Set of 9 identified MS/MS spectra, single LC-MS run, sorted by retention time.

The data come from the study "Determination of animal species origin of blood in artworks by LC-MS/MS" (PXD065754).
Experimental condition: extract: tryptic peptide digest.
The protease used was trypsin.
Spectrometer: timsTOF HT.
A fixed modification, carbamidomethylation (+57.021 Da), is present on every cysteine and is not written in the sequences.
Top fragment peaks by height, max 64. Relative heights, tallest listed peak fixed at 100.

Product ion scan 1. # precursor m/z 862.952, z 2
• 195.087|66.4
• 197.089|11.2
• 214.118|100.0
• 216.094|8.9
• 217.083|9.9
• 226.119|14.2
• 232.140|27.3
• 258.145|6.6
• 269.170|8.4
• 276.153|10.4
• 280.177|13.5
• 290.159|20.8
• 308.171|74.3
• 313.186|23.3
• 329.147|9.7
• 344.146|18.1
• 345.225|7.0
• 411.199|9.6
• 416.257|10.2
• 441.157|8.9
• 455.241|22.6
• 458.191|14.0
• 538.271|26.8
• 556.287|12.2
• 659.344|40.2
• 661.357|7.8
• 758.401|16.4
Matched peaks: 276.153 y2 +EK | 661.357 y6 | 758.401 y7 +P | 195.087 b2 +HG | 308.171 b3 +I | 455.241 b4 +F | 556.287 b5 +T | 258.145 y2-18 | 290.159 b3-18 | 538.271 b5-18 | 280.177 a3 | 226.119 internal PQ
Interpretation: HGIFTPVTNPQSGLEK (probable)
Monoisotopic mass: 1723.8893 Da
Bonds covered: 7 of 15

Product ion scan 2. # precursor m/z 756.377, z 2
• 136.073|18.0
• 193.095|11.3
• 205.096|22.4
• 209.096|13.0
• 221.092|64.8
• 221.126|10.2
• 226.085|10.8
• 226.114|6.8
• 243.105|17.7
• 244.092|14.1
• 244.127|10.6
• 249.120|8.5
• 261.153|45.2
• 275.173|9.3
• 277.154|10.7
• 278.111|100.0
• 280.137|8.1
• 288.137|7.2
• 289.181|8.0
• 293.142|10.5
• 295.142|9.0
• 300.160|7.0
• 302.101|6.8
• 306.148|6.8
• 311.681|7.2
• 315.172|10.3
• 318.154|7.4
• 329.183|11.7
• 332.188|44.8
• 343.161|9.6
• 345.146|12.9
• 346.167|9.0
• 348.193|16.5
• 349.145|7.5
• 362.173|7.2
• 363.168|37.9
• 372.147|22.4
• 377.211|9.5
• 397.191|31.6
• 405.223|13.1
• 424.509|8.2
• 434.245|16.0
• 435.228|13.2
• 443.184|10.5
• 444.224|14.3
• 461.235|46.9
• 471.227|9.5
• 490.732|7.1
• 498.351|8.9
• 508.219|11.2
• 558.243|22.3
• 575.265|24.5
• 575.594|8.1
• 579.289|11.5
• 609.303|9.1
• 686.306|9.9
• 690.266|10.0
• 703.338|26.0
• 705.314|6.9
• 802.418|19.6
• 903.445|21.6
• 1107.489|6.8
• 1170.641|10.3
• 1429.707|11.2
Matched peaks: 261.153 y2 +NK | 332.188 y3 +A | 461.235 y4 +E | 703.338 y6 +QN | 802.418 y7 +V | 903.445 y8 +T | 348.193 b3 +ALY | 609.303 b6 +GGF | 244.127 y2-17 | 315.172 y3-17 | 558.243 y5-17 | 686.306 y6-17 | 444.224 b5-18 | 278.111 internal YGG | 329.183 internal TVQ | 363.168 internal GGFT | 136.073 immonium Y
Interpretation: ALYGGFTVQNEANK (secure)
Monoisotopic mass: 1510.7416 Da
Bonds covered: 7 of 13

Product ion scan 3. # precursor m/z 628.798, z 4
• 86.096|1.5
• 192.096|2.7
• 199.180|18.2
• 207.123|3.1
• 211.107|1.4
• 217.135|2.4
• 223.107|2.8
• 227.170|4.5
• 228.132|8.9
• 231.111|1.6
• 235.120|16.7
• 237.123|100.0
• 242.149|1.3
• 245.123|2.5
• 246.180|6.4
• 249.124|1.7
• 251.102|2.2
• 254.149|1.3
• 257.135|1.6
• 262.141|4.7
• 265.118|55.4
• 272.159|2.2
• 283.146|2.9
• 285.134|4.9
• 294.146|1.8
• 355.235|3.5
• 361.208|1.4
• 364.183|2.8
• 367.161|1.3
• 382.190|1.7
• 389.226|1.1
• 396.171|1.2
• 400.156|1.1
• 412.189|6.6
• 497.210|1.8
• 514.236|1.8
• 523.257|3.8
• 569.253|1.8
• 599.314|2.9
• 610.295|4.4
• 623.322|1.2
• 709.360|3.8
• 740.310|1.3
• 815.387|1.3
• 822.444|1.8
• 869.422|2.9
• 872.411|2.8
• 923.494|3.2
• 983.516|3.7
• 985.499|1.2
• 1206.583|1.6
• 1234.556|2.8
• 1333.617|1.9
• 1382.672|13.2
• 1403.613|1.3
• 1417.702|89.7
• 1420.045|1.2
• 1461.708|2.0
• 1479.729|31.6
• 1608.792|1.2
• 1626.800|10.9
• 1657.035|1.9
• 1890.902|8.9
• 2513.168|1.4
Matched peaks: 262.141 y2 +DK | 361.208 y3 +V | 599.314 y5 +HT | 815.387 y7 +SE | 872.411 y8 +G | 1403.613 y14 | 355.235 b3 +LIQ | 923.494 b7 | 199.180 a2 | 86.096 immonium L/I
Interpretation: LIQFHFHWGSSDGQGSEHTVDK (probable)
Monoisotopic mass: 2511.1567 Da
Bonds covered: 8 of 21

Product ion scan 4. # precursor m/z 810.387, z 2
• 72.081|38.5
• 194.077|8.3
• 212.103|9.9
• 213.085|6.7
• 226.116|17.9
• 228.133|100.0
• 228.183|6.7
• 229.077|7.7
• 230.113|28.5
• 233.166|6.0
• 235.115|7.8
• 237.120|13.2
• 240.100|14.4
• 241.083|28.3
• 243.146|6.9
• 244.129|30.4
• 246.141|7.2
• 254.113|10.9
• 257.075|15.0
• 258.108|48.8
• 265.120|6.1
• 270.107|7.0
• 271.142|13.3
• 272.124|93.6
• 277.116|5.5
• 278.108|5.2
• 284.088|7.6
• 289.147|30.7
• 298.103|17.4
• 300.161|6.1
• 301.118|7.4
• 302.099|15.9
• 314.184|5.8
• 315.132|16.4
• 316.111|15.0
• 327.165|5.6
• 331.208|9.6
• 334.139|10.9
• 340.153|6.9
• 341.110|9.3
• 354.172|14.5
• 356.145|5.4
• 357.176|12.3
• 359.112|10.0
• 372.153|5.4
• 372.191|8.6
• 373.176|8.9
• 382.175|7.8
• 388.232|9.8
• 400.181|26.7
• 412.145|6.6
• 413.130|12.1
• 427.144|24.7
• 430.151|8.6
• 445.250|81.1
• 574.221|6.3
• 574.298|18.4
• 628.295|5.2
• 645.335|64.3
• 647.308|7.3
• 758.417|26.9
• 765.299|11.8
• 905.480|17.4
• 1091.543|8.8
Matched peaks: 331.208 y3 +GVR | 388.232 y4 +G | 445.250 y5 +G | 574.298 y6 +E | 645.335 y7 +A | 758.417 y8 +I | 905.480 y9 +F | 1091.543 y11 +GE | 272.124 b3 +GDV | 400.181 b4 +Q | 314.184 y3-17 | 628.295 y7-17 | 254.113 b3-18 | 382.175 b4-18 | 244.129 a3 | 228.133 internal VQ | 230.113 internal QE-28 | 240.100 internal QE-18 | 258.108 internal QE | 271.142 internal GGGV | 277.116 internal EF | 298.103 internal EGE-18 | 315.132 internal QEG | 316.111 internal EGE | 334.139 internal GEF | 357.176 internal VQE | 72.081 immonium V
Interpretation: GDVQEGEFIAEGGGVR (secure)
Monoisotopic mass: 1618.7587 Da
Bonds covered: 10 of 15

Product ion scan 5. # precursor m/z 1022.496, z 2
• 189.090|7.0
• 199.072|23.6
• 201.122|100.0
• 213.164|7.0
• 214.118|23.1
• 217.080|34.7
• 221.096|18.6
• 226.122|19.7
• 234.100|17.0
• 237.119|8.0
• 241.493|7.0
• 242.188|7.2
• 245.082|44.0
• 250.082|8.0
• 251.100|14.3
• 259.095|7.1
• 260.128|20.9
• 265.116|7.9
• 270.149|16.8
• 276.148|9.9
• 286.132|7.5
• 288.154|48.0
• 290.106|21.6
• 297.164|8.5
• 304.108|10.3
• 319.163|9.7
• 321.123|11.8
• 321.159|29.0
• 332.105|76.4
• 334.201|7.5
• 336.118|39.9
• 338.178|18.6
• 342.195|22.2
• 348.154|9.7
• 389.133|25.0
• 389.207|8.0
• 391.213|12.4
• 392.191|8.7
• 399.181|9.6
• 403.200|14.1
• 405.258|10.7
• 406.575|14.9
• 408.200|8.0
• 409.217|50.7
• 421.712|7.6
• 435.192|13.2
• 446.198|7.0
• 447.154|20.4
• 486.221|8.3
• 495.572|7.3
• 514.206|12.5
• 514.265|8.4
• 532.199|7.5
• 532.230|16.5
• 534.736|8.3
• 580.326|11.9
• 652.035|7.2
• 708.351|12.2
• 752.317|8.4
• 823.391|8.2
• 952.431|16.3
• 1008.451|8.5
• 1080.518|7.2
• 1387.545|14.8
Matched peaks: 338.178 y2 +YR | 409.217 y3 +A | 823.391 y7 | 952.431 y8 +E | 1080.518 y9 +K | 201.122 b2 +SL | 288.154 b3 +S | 392.191 y3-17 | 399.181 b4-18 | 514.206 b5-18 | 332.105 internal SED | 336.118 internal DYG
Interpretation: SLSEDYGVLKEDEGIAYR (secure)
Monoisotopic mass: 2042.9797 Da
Bonds covered: 7 of 17

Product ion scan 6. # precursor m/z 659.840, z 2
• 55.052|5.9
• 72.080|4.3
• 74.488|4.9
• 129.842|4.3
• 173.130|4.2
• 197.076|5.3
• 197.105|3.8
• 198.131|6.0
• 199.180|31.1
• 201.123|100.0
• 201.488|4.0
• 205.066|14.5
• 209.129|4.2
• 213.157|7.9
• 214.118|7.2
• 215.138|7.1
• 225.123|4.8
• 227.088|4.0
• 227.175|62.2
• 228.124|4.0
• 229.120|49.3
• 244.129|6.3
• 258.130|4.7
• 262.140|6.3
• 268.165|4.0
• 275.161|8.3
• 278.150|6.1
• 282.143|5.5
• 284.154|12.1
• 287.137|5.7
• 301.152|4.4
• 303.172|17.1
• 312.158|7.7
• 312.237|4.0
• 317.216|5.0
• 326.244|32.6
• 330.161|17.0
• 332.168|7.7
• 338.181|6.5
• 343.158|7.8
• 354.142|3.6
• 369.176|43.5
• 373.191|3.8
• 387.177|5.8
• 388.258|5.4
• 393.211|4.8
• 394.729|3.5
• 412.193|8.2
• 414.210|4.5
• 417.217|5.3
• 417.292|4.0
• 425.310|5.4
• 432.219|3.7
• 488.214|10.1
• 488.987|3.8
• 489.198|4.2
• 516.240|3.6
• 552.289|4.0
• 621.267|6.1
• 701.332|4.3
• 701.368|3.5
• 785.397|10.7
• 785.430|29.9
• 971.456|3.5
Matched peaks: 303.172 y2 +QR | 417.217 y3 +N | 785.430 y7 | 393.211 y7(2+) | 229.120 b2 +DL | 330.161 b3 +T | 387.177 b4 +G | 312.158 b3-18 | 369.176 b4-18 | 516.240 b5-18 | 201.123 a2 | 215.138 internal LT
Interpretation: DLTGFPASLNQR (probable)
Monoisotopic mass: 1317.6677 Da
Bonds covered: 6 of 11

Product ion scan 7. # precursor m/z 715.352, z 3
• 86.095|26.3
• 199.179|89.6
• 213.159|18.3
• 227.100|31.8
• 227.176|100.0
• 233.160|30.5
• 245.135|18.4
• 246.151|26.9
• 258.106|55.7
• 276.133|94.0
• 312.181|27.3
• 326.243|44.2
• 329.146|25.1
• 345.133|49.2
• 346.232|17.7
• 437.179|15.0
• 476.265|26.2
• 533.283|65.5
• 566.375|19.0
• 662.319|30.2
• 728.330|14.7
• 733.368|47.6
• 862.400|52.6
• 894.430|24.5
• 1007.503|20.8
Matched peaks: 246.151 y2 +AR | 476.265 y4 +MV | 533.283 y5 +G | 662.319 y6 +E | 733.368 y7 +A | 862.400 y8 +E | 894.430 b8 | 1007.503 b9 +I | 258.106 internal AEG | 329.146 internal QEA | 86.095 immonium L/I
Interpretation: GLDTHLEQIFQEAEGMVAR (probable)
Monoisotopic mass: 2143.0368 Da
Bonds covered: 8 of 18

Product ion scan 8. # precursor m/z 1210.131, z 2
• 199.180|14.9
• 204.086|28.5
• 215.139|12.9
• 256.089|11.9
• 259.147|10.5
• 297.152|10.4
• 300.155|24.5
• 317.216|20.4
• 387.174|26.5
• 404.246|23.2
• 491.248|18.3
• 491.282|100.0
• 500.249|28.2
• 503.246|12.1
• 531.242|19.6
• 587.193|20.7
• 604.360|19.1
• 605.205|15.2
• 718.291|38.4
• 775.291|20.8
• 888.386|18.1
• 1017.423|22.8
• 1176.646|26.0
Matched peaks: 317.216 y3 +GLK | 404.246 y4 +S | 491.282 y5 +S | 604.360 y6 +I | 1176.646 y12 | 300.155 b3 +GIE | 531.242 b6 +SGS | 775.291 b8 +ED | 888.386 b9 +L | 1017.423 b10 +E
Interpretation: GIESGSEDLEILPSGLAFISSGLK (probable)
Monoisotopic mass: 2418.2530 Da
Bonds covered: 10 of 23

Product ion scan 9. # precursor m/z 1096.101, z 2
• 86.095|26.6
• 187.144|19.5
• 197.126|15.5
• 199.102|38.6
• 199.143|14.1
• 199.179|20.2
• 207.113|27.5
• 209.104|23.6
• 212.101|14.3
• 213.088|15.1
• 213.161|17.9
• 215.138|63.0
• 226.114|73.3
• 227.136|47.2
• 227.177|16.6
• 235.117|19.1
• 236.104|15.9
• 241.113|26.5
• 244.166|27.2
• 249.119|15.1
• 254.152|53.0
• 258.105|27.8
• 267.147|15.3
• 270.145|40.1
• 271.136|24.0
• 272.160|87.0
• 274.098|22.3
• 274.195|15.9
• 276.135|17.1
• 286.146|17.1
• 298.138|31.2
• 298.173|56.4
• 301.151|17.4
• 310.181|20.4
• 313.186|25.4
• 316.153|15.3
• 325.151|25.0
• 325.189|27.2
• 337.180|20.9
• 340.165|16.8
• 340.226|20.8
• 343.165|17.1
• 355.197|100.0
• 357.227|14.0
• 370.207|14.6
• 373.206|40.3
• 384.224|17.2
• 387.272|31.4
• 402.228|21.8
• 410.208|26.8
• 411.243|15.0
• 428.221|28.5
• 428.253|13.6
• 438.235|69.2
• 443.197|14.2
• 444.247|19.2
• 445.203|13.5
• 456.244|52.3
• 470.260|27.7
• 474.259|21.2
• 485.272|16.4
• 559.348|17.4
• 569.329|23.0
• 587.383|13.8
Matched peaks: 387.272 y3 +LVR | 587.383 y5 +TV | 272.160 b3 +TGL | 373.206 b4 +T | 474.259 b5 +T | 254.152 b3-18 | 355.197 b4-18 | 456.244 b5-18 | 569.329 b6-18 | 244.166 a3 | 313.186 internal LAQ | 370.207 internal AQAV | 384.224 internal LAQA | 86.095 immonium L/I
Interpretation: TGLTTLAQAVEAGYEVTVLVR (probable)
Monoisotopic mass: 2190.1896 Da
Bonds covered: 5 of 20